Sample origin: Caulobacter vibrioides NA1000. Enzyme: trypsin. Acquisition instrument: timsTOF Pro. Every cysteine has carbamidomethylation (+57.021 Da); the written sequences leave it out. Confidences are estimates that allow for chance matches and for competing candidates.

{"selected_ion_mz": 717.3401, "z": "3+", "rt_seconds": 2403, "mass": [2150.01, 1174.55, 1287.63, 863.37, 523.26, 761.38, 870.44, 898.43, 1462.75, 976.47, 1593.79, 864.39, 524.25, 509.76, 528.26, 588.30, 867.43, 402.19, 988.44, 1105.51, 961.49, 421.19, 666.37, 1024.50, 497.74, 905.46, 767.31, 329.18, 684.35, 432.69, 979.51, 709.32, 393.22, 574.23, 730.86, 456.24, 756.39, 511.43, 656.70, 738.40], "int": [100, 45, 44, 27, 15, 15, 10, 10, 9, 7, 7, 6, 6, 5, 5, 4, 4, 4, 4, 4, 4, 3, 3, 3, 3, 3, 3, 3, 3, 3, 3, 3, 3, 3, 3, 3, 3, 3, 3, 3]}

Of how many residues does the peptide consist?
17 residues.

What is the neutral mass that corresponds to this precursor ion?
That works out to 2148.998 Da: (m/z − 1.00728) × 3.

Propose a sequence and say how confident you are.
MRNPVYHFEIPVMDMDR (near certain, 99%)

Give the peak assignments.
402.19  b3
421.19  y3
523.26  b8 2+
761.38  b6
863.37  y7
870.44  a7
898.43  b7
976.47  y8
988.44  b16 2+
1105.51  y9
1174.55  b9
1287.63  b10
2150.01  p

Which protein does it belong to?
Glyoxalase family protein (CCNA_01911, A0A0H3CAM2), residues 1 to 17.